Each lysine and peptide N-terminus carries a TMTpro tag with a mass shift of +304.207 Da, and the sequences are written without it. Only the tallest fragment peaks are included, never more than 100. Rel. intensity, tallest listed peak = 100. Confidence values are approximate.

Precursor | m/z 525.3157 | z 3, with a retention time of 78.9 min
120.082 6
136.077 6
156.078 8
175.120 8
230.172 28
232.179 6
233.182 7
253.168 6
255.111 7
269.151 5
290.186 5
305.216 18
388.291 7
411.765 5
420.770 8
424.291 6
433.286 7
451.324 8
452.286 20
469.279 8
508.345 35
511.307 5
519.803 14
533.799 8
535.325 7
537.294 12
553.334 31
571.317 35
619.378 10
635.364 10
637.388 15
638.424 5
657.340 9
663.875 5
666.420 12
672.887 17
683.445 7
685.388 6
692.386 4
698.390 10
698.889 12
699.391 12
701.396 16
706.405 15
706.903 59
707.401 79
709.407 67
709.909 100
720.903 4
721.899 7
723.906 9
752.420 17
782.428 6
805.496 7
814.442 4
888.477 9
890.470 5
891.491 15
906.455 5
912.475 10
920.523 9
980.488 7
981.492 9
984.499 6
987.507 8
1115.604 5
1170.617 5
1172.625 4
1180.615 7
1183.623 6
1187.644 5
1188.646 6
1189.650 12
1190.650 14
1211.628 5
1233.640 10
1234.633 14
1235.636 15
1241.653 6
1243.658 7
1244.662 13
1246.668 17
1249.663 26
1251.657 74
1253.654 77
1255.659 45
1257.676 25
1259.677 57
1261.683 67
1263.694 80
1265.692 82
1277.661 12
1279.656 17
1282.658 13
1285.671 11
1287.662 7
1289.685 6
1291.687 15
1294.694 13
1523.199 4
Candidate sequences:
- FTLRDEGK | highly likely, 90%
Modifications: only the fixed ones; Formula: C58[13C]14H118N14[15N]4O20; Theoretical neutral mass: 1572.9121 Da; Explained intensity: 14%; Bonds covered: 7 of 7; Residues whose order the peaks leave open: none
Annotated peaks:
- y1, 451.32
- y2, 508.35
- y3, 637.39
- y4, 752.42
- y6++, 511.31
- b1, 452.29
- b2, 553.33
- b3, 666.42
- b4++, 411.77
- b5++, 469.28
- b6++, 533.80
- y3-H2O, 619.38
- y5-NH3, 891.49
- b2-H2O, 535.33
- b4-NH3, 805.50
- b5-NH3, 920.52
- a1, 424.29
- a3, 638.42
- imm. F, 120.08
- intact tag, 305.22

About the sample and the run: The sample was taken from Mus musculus. Recorded for this sample: run type: fraction series; material: hippocampus; fraction: 9. The digestion used trypsin. Instrument = Orbitrap Exploris 480; fragmentation = HCD.